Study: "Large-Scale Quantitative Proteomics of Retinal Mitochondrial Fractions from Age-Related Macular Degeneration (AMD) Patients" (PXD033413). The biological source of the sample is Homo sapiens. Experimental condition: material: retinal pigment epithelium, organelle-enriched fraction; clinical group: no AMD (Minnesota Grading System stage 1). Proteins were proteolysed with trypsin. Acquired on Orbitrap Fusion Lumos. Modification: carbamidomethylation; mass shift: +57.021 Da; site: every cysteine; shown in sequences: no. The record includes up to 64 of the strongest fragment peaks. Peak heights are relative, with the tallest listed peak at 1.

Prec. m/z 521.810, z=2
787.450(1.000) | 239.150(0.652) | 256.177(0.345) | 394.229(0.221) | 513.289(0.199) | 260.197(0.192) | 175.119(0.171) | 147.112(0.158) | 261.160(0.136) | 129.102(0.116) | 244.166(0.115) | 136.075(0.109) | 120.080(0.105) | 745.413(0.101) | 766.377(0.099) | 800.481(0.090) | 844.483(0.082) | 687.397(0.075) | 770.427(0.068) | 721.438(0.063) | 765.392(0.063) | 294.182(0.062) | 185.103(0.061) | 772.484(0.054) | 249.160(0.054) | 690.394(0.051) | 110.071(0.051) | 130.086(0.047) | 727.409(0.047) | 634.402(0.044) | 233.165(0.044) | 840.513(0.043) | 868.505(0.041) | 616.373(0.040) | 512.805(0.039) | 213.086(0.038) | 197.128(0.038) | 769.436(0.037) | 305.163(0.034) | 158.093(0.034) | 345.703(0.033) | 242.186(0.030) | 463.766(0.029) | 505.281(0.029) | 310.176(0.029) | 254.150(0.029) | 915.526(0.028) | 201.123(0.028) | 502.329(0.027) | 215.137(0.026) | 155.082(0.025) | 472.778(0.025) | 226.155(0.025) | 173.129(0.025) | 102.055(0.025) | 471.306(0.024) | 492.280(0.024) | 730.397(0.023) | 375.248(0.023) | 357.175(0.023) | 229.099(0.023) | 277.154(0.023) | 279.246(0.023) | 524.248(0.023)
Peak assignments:
m/z 175.119: y1
m/z 690.394: y6
m/z 345.703: y6^2+
m/z 787.450: y7
m/z 394.229: y7^2+
m/z 256.177: b2
m/z 634.402: b6
m/z 721.438: b7
m/z 868.505: b8
m/z 158.093: y1-NH3
m/z 305.163: y2-NH3
m/z 769.436: y7-H2O
m/z 770.427: y7-NH3
m/z 463.766: y8-NH3^2+
m/z 239.150: b2-NH3
m/z 840.513: a8
m/z 512.805: prec-H2O^2+
m/z 120.080: imm F
Assignment: VRPPLASFR, secure
Mods: none
Molecular formula: C48H79N15O11
Monoisotopic mass: 1041.6083 Da
Matched intensity: 53%
Backbone bonds with an ion: 5 of 8
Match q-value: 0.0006
Source protein: Chloride channel protein 2 (CLCN2, P51788)
Protein positions: 850-858
Neutral mass: 1041.605 Da
Order not shown by the fragments: V1-R2, P4-A6